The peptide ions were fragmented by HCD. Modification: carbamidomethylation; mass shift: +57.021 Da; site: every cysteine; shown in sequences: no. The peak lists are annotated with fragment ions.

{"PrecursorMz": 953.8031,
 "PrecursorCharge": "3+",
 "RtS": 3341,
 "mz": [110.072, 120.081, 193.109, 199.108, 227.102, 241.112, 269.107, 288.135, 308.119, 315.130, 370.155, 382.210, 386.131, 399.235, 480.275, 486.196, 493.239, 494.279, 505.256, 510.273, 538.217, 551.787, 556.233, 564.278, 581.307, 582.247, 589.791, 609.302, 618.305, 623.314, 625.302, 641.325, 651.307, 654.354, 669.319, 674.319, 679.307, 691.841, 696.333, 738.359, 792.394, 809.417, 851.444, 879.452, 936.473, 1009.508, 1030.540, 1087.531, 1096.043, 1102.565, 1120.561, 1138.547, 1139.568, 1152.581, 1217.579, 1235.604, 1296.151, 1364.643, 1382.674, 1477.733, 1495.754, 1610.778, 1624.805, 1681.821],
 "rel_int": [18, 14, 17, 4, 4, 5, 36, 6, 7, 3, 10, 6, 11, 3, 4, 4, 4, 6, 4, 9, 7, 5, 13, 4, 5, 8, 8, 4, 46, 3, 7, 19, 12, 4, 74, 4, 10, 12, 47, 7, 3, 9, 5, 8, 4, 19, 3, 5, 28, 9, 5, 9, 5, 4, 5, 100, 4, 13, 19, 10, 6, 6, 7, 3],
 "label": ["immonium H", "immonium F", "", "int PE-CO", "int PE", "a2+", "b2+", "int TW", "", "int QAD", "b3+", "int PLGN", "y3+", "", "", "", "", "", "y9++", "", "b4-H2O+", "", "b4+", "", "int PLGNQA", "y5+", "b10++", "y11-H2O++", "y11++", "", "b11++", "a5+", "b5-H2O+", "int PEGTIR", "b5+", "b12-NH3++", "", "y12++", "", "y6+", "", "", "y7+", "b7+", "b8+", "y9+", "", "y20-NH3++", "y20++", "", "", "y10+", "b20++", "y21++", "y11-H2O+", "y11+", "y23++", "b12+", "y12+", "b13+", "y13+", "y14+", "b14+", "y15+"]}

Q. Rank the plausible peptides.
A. HMTWIPLGNQADLFPEGTIRPVHDD
Confidence in the match: almost certain

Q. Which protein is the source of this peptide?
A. DNA-directed RNA polymerases I and III subunit RPAC1 (POLR1C, O15160), residues 172 to 196.

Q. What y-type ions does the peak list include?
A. y3, y5, y6, y7, y9, y10, y11, y12, y13, y14, y15, y20, y21 and y23.

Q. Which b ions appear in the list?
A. b2, b3, b4, b5, b7, b8, b10, b11, b12, b13, b14 and b20.

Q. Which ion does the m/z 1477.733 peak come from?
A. The peak at m/z 1477.733 is b13+: the first 13 residues (HMTWIPLGNQADL), charge 1+.